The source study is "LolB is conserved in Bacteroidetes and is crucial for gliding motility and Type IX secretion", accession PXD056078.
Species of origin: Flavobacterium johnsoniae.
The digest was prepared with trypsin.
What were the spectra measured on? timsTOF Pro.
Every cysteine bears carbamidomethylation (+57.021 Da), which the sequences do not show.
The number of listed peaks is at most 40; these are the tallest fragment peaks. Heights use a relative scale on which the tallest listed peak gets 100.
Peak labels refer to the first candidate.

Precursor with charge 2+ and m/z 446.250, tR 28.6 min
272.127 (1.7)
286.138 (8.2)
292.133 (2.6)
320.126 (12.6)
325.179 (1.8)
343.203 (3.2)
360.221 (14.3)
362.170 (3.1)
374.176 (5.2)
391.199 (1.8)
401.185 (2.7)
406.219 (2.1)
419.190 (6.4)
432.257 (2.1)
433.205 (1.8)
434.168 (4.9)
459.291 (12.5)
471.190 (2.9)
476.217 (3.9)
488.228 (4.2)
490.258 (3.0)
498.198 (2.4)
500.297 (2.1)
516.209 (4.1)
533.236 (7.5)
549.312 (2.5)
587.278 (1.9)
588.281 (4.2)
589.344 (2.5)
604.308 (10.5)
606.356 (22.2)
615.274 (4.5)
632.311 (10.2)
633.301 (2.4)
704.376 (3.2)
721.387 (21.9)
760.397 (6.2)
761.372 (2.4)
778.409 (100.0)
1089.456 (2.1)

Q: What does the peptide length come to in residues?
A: Length: 8 residues.

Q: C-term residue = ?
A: Residue: lysine (K).

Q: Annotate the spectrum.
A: y(3) at 360.221, y(4) at 459.291, y(5) at 606.356, y(6) at 721.387, y(7) at 778.409, b(3) at 286.138, b(4) at 433.205, y(7)-H2O at 760.397, y(7)-NH3 at 761.372, internal DFV at 362.170, internal GDFV at 419.190

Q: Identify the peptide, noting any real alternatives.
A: IGDFVNVK
Probability: 99%
Other candidates: none